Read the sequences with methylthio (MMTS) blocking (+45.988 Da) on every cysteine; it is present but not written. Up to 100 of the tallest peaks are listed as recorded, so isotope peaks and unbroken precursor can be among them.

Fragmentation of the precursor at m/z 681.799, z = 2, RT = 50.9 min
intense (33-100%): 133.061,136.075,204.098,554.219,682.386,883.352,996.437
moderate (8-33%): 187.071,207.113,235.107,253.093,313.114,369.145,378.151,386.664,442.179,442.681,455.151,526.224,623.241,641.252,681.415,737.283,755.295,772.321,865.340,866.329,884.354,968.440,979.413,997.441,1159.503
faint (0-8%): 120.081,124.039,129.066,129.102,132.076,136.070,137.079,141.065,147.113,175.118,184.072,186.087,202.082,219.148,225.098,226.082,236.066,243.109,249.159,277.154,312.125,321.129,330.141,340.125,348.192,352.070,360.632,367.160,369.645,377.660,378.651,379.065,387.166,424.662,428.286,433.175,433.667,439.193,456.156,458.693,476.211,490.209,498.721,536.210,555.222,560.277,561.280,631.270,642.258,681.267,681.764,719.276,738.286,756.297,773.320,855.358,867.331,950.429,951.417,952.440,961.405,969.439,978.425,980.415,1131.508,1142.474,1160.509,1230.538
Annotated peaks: 133.061 -> y1 | 136.075 -> immonium Y | 137.079 -> immonium Y iso1 | 184.072 -> internal SN-H2O | 186.087 -> y2-H2O | 187.071 -> y2-NH3 | 202.082 -> internal SN | 204.098 -> y2 | 207.113 -> internal YA-CO | 225.098 -> a2 | 235.107 -> internal YA | 243.109 -> internal NQ | 249.159 -> internal LY-CO | 253.093 -> b2 | 277.154 -> internal LY | 321.129 -> b6++ | 330.141 -> internal SNQ | 340.125 -> b3 | 348.192 -> internal LYA | 367.160 -> y3 | 369.145 -> b7-H2O++ | 369.645 -> b7-H2O++ iso1 | 378.151 -> b7++ | 378.651 -> b7++ iso1 | 433.175 -> b8-H2O++ | 433.667 -> b8-NH3++ | 439.193 -> internal HSDV | 442.179 -> b8++ | 442.681 -> b8++ iso1 | 455.151 -> b4 | 456.156 -> b4 iso1 | 490.209 -> b9-NH3++ | 498.721 -> b9++ | 526.224 -> a5 | 536.210 -> b5-H2O | 554.219 -> b5 | 555.222 -> b5 iso1 | 623.241 -> b6-H2O | 641.252 -> b6 | 642.258 -> b6 iso1 | 737.283 -> b7-H2O | 738.286 -> b7-H2O iso1 | 755.295 -> b7 | 756.297 -> b7 iso1 | 855.358 -> a8 | 865.340 -> b8-H2O | 866.329 -> b8-NH3 | 867.331 -> b8-NH3 iso1 | 883.352 -> b8 | 884.354 -> b8 iso1 | 968.440 -> a9 | 969.439 -> a9 iso1 | 978.425 -> b9-H2O | 979.413 -> b9-NH3 | 980.415 -> b9-NH3 iso1 | 996.437 -> b9 | 997.441 -> b9 iso1 | 1131.508 -> a10 | 1142.474 -> b10-NH3 | 1159.503 -> b10 | 1160.509 -> b10 iso1 | 1230.538 -> b11
Suggested sequence: DHSDVSNQLYAN (confidence 99%)
Modifications: none
Theoretical neutral mass: 1361.5848 Da
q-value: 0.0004
Measured neutral mass: 1361.583 Da
Order not fixed by the main ion series: D1-H2

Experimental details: organism=Marchantia polymorpha. Proteins were cut into peptides with trypsin. Instrument: Orbitrap Exploris 480; fragmentation: HCD.